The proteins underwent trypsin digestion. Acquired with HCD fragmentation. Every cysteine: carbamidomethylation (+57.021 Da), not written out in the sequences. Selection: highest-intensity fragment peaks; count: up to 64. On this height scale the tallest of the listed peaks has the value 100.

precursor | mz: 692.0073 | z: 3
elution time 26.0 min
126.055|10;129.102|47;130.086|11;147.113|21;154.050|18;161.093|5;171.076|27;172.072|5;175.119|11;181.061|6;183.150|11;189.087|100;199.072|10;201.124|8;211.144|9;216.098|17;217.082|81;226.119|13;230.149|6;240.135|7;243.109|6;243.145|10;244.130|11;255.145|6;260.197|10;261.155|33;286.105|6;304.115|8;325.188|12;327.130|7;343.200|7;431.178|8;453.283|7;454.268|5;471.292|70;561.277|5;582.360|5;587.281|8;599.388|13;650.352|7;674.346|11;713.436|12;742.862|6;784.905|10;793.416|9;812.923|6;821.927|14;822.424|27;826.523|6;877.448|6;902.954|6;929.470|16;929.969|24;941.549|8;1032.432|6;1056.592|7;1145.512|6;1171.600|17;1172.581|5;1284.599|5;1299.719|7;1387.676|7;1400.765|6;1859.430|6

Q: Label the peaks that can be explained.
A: 147.113 = y1 +K, 261.155 = y2 +N, 471.292 = y4 +PI, 599.388 = y5 +K, 713.436 = y6 +N, 826.523 = y7 +L, 941.549 = y8 +D, 1171.600 = y10 +N[Deamidated]D, 650.352 = y11 2+ +K, 1400.765 = y12 +T, 793.416 = y14 2+ +NA, 821.927 = y15 2+ +G, 929.470 = y17 2+ +SQ, 217.082 = b2 +SE, 304.115 = b3 +S, 129.102 = y1-H2O, 130.086 = y1-NH3, 243.145 = y2-H2O, 244.130 = y2-NH3, 453.283 = y4-H2O, 454.268 = y4-NH3, 582.360 = y5-NH3, 784.905 = y14-NH3 2+, 812.923 = y15-H2O 2+, 877.448 = y16-NH3 2+, 199.072 = b2-H2O, 286.105 = b3-H2O, 189.087 = a2, 172.072 = GN internal, 183.150 = PI-CO internal, 211.144 = PI internal, 216.098 = SQ internal, 230.149 = TK internal, 243.109 = GNA internal, 325.188 = PIN internal, 822.424 = y15 2+ isotope, 929.969 = y17 2+ isotope

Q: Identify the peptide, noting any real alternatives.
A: SESQGNATKN[Deamidated]DDLNKPINK
Assignment confidence: 0.99
Runners-up: none in contention

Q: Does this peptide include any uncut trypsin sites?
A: The count is 1, after K9.